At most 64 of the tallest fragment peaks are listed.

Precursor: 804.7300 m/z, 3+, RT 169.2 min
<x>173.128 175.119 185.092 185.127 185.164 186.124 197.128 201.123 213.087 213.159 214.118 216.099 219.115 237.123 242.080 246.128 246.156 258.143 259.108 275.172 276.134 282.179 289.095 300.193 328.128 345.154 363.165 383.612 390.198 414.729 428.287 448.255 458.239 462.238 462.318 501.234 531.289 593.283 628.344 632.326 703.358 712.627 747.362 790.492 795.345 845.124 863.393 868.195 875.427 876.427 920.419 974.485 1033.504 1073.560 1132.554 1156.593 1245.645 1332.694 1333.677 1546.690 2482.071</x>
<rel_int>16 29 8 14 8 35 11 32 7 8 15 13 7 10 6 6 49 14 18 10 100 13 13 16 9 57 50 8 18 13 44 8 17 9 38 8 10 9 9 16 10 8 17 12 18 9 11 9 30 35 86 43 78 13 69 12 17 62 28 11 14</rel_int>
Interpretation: [Carbamyl]-HGPVDQKFQSIVIGC[Carbamidomethyl]ALEDQK (0.90)
Molecular formula: C104H166N30O34S; Explained intensity: 40%; Backbone bonds with an ion: 10 of 20; From protein: BAG family molecular chaperone regulator 2 (BAG2, O95816); Protein's organism: Homo sapiens; Precursor neutral mass: 2411.168 Da; Order not fixed by the main ion series: H1-Q9, L17-E18, Q20-K21
Annotated peaks: y2-NH3 = 258.143; y2 = 275.172; int. SIV-H2O = 282.179; int. GC[Carbamidomethyl]A = 289.095; int. SIV = 300.193; int. FQS-H2O = 345.154; int. FQS = 363.165; y3 = 390.198; y4-H2O = 501.234; y5 = 632.326; y6 = 703.358; y7 = 863.393; y8 = 920.419; y9 = 1033.504; y10 = 1132.554; y11 = 1245.645; y12 = 1332.694

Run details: Biological source: Homo sapiens. Conditions of this sample: material: eutopic endometrial stromal cells; clinical group: control (no endometriosis); method: SILAC spike-in standard, Q Exactive LC-MS/MS. The fragments were produced by HCD.